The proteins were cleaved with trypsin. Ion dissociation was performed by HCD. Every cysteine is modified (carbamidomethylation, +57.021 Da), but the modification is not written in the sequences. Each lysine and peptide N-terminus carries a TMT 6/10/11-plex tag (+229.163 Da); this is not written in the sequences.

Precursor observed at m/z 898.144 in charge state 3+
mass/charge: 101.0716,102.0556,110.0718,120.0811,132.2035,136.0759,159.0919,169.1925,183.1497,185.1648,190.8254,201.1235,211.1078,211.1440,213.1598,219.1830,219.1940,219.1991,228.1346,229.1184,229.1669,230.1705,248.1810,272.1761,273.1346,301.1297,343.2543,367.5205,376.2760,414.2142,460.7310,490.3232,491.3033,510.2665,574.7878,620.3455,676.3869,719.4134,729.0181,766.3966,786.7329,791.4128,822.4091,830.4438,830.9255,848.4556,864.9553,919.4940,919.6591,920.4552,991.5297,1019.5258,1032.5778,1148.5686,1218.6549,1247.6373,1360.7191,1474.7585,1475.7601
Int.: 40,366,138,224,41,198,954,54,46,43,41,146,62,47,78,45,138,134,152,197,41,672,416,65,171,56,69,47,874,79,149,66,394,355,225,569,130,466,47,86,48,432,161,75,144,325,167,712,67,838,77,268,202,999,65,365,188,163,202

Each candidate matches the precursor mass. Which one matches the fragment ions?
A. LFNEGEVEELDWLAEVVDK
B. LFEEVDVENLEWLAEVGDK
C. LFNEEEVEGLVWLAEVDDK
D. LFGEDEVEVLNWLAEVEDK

D. How many b and y ions match? 4 for A, 4 for B, 4 for C and 18 for D.

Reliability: near certain, 99%
Peaks accounted for: 102.0556: Imm-E, 120.0811: Imm-F, 159.0919: Imm-W, 185.1648: int(VL-CO), 201.1235: int(EV-CO), 211.1078: int(EV-H2O), 213.1598: int(VL), 228.1346: int(LN), 229.1184: int(EV), 230.1705: tag ion, 273.1346: int(NW-CO), 301.1297: int(NW), 343.2543: b1, 376.2760: y1, 414.2142: int(LNW), 490.3232: b2, 491.3033: y2, 620.3455: y3, 676.3869: b4, 719.4134: y4, 791.4128: b5, 830.4438: y5-H2O, 848.4556: y5, 919.4940: y6, 920.4552: b6, 991.5297: a7, 1019.5258: b7, 1032.5778: y7, 1148.5686: b8, 1218.6549: y8, 1247.6373: b9, 1360.7191: b10, 1474.7585: b11, 1475.7601: b11 13C